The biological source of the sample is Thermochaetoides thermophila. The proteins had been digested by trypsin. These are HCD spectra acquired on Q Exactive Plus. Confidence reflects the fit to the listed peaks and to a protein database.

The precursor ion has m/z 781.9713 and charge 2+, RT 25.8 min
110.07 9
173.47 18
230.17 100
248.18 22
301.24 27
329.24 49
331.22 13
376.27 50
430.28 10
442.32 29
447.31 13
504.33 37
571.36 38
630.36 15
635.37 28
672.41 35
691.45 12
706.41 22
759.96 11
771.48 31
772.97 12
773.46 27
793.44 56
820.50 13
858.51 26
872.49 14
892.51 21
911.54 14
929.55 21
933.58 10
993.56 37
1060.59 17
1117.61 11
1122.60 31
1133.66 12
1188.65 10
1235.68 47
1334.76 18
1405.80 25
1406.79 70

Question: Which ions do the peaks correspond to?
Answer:
376.27: y1
691.45: y4
820.50: y5
933.58: y6
1133.66: y8
331.22: b1
430.28: b2
630.36: b4
872.49: b6
772.97: prec-H2O^2
773.46: prec-NH3^2
230.17: tag ion

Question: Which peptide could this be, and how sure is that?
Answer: (+229.16)-TVAELETTLK(+229.16)
ID confidence: 99%
Next best: n/a